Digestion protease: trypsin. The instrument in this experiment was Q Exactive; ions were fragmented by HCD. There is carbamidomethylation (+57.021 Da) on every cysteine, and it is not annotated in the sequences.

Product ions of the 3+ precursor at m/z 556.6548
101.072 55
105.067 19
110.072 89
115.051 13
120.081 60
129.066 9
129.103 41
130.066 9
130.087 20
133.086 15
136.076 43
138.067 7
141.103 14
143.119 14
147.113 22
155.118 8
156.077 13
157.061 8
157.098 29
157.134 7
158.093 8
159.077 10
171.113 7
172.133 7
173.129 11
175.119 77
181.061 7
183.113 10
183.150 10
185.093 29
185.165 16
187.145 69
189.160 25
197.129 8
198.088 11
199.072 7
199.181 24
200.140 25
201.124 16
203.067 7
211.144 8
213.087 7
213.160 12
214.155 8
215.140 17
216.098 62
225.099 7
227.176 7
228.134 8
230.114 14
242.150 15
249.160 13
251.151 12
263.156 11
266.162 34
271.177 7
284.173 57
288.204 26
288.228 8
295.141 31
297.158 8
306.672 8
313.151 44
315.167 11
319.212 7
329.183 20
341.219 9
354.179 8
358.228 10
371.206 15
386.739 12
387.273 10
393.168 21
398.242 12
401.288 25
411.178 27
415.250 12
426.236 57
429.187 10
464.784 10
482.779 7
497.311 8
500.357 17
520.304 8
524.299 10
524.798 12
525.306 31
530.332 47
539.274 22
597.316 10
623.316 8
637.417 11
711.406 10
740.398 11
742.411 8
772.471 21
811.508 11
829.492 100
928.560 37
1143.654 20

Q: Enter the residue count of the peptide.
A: It contains 14 residues.

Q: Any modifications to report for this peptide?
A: Yes, specifically a diglycine remnant of ubiquitin on K10.

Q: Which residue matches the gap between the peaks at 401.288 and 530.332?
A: The residue mass of glutamate (E) is 129.043, which matches the gap of 129.044.

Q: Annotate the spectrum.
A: 175.12 (y1 +R), 288.20 (y2 +L), 401.29 (y3 +L), 530.33 (y4 +E), 772.47 (y5 +K[GG]), 386.74 (y5 2+), 829.49 (y6 +G), 415.25 (y6 2+), 928.56 (y7 +V), 464.78 (y7 2+), 1143.65 (y9 +SQ), 185.09 (b2 +PS), 313.15 (b3 +Q), 426.24 (b4 +L), 525.31 (b5 +V), 740.40 (b7 +SQ), 158.09 (y1-NH3), 271.18 (y2-NH3), 520.30 (y8-NH3 2+), 295.14 (b3-H2O), 157.10 (a2), 398.24 (a4), 497.31 (a5), 297.16 (int. VSQ-H2O), 315.17 (int. VSQ), 329.18 (int. SQL), 341.22 (int. QLV), 101.07 (imm(Q))

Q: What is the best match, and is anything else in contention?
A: PSQLVSQVGK[GG]ELLR - 99%